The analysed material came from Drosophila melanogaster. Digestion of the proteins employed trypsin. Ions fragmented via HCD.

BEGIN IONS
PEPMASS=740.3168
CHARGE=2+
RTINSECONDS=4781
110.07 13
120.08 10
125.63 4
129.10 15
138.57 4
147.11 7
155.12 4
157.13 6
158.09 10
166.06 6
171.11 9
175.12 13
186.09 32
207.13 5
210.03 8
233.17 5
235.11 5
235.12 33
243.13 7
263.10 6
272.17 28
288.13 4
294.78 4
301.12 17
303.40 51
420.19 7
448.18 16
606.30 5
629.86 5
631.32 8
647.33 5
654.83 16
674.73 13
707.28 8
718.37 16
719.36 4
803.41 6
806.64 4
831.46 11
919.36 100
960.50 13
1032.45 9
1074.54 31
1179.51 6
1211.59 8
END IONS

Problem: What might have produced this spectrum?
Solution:
* NADFIPDEENC[Carbamidomethyl]R (99%)

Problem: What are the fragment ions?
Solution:
120.08 → immonium F
158.09 → a2
175.12 → y1
186.09 → b2
301.12 → b3
420.19 → a4
448.18 → b4
707.28 → y5
919.36 → y7
1032.45 → y8
1179.51 → y9

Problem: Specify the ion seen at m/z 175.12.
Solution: Assignment for m/z 175.12: y1, i.e. the last residue (R), charge 1+.

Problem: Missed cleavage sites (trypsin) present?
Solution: No missed cleavages.

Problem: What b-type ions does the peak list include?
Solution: b2, b3 and b4.